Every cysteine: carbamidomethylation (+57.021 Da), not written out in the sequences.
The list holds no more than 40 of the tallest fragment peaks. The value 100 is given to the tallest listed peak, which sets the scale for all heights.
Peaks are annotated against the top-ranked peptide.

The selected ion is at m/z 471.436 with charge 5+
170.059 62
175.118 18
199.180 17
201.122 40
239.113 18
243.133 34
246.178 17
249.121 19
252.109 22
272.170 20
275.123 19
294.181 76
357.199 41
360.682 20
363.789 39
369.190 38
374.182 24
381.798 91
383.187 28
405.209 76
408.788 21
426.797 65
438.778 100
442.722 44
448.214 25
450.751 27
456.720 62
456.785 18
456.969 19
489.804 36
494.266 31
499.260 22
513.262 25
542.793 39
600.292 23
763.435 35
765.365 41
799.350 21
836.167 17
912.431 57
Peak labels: 294.181 y2 +FK | 763.435 y6 | 450.751 y7^2 +H | 494.266 y8^2 +S | 542.793 y9^2 +P | 243.133 b2 +IE | 765.365 b6 | 383.187 b6^2 | 912.431 b7 +F | 456.720 b7^2 | 513.262 b8^2 +L | 405.209 y3-H2O | 600.292 b5-H2O | 374.182 b6-H2O^2
Leading candidate: IEHHTFFLEDPSHNLLEFK
How sure: almost certain
Theoretical neutral mass: 2352.1539 Da | Backbone bonds with an ion: 9 of 18 | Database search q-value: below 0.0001 | From protein: Putative Glyoxalase (NITMOv2_4632, A0A0K2GJ78) | Location: 103-121 | Protein's organism: Nitrospira moscoviensis | Residues the ladder does not order: I1-E2, H3-F6, E9-D10, N14-E17, F18-K19

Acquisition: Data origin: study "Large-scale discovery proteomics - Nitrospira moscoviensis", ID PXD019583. The sample is from Nitrospira moscoviensis. Proteins were digested with trypsin. MS instrument: Q Exactive.